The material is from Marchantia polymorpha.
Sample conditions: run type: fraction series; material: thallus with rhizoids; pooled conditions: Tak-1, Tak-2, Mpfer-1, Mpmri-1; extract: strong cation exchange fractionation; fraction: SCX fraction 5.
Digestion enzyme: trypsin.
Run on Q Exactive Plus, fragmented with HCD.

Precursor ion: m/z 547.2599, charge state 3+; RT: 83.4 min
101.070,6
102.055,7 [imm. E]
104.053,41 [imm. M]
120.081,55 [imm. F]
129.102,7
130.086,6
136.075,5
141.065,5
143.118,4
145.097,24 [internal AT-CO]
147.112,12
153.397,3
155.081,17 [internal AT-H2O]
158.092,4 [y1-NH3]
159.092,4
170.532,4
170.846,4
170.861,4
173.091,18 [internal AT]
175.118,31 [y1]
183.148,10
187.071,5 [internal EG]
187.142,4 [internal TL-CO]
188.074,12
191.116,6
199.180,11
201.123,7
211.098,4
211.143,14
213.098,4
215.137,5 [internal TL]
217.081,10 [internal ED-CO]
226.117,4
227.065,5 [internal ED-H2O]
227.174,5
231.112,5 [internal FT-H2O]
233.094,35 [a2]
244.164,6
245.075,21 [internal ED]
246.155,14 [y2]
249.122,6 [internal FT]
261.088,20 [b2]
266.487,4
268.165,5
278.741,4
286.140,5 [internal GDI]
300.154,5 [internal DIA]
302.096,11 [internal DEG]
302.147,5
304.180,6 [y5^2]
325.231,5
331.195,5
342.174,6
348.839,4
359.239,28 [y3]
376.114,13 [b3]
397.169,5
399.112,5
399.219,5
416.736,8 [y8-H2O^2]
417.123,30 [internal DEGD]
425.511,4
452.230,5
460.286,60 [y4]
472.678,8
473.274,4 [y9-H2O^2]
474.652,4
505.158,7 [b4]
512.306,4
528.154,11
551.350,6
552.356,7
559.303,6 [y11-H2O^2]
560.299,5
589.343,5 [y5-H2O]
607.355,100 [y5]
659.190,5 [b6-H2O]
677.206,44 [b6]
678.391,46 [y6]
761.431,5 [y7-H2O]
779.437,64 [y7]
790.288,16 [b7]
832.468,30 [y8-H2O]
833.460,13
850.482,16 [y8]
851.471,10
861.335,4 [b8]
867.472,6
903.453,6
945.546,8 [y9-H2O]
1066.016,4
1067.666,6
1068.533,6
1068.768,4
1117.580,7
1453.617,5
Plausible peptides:
1. MEDEGDIATAFTLAR	99%
Mods: none
Chemical formula: C69H110N18O26S
Calculated mass: 1638.7559 Da
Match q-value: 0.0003
Measured neutral mass: 1638.758 Da